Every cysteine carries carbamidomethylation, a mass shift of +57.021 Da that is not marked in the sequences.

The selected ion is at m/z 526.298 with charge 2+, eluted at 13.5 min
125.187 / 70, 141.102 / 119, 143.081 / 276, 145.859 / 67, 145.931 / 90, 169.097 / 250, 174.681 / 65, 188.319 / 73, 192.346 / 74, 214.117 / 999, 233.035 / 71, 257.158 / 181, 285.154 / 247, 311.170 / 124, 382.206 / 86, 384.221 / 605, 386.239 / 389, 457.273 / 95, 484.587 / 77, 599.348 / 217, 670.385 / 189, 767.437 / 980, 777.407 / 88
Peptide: AAAAPAAAAPAAK
How sure: very strong, 99%
Mods: none; Molecular formula: C46H78N14O14; Monoisotopic mass: 1050.5822 Da; Cleavages seen: 7 of 12; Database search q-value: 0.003; Termini: one end was not made by the enzyme
Annotation: 141.102: int AP-28, 143.081: b2, 169.097: int AP, 214.117: b3, 257.158: a4, 285.154: b4, 311.170: int AAAP, 382.206: b5, 384.221: y9^2, 386.239: y4, 457.273: y5, 599.348: y7, 670.385: y8, 767.437: y9

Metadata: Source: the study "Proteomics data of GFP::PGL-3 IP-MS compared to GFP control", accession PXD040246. Derived from Caenorhabditis elegans. Sample details: material: embryos; treatment: heat stress (26 °C); extract: GFP-Trap immunoprecipitation. Digestion enzyme: trypsin. The instrument in this experiment was Orbitrap Exploris 480; ions were fragmented by HCD.